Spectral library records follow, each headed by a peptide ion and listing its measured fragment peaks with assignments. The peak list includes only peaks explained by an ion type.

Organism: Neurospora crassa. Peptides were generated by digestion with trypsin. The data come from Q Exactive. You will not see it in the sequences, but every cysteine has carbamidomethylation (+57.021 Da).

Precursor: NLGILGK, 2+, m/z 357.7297
mz:129.103 ab:100 <y1-H2O>
mz:130.087 ab:61 <y1-NH3>
mz:147.113 ab:81 <y1>
mz:186.124 ab:18 <y2-H2O>
mz:200.140 ab:66 <a2>
mz:204.135 ab:64 <y2>
mz:228.135 ab:12 <b2>
mz:284.197 ab:9 <int(LGI)>
mz:317.219 ab:48 <y3>
mz:341.219 ab:17 <int(GILG)>
mz:470.299 ab:25 <y5-NH3>
mz:487.326 ab:44 <y5>
mz:600.412 ab:26 <y6>
Chance of being right: 99%

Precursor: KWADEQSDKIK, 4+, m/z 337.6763
mz:101.072 ab:4 <Imm-Q>
mz:102.056 ab:11 <Imm-E>
mz:129.103 ab:100 <y1-H2O>
mz:130.087 ab:27 <y1-NH3>
mz:147.113 ab:30 <y1>
mz:158.093 ab:5 <b2²⁺>
mz:159.092 ab:6 <Imm-W>
mz:242.188 ab:4 <y2-H2O>
mz:260.198 ab:7 <y2>
mz:298.155 ab:3 <b2-NH3>
mz:351.197 ab:5 <y6-NH3²⁺>
mz:386.218 ab:4 <b3>
mz:388.292 ab:4 <y3>
mz:590.348 ab:4 <y5>
Chance of being right: 99%